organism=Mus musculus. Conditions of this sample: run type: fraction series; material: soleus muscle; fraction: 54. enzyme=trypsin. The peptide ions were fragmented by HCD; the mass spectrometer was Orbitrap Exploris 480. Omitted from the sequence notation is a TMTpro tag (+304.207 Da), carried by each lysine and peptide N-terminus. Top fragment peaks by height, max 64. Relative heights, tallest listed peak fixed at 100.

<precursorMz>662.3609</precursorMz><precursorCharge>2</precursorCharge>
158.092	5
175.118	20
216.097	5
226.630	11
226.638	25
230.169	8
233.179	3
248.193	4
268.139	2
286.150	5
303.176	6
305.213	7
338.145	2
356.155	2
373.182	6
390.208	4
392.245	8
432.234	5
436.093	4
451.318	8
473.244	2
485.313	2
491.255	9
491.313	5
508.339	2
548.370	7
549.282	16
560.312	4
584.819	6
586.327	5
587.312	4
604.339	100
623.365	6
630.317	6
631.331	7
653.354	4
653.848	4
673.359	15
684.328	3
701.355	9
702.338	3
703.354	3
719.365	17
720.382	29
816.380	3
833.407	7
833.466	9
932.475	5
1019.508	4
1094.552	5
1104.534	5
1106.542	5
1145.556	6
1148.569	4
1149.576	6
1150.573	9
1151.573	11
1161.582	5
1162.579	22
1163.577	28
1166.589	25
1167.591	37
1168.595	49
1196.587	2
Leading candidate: SVNDLTSQR (high)
Calculated monoisotopic mass: 1322.7115 Da
Mass error: -3.2 ppm
Explained intensity: 43%
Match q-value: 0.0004
Source protein: Myosin-7 (Myh7, Q91Z83)
Residues: 1269-1277
Protein's organism: Mus musculus
Neutral mass: 1322.707 Da
Stretches of unproven order: none
Peak annotations: 158.092 y1-NH3+, 175.118 y1+, 216.097 internal SQ, 286.150 y2-NH3+, 303.176 y2+, 305.213 tag ion, 373.182 y3-NH3+, 390.208 y3+, 392.245 b1+, 473.244 y4-H2O+, 491.255 y4+, 491.313 b2+, 586.327 y5-H2O+, 587.312 y5-NH3+, 604.339 y5+, 653.354 prec-H2O++, 653.848 prec-NH3++, 701.355 y6-H2O+, 702.338 y6-NH3+, 703.354 b4-NH3+, 719.365 y6+, 720.382 b4+, 816.380 y7-NH3+, 833.407 y7+, 833.466 b5+, 932.475 y8+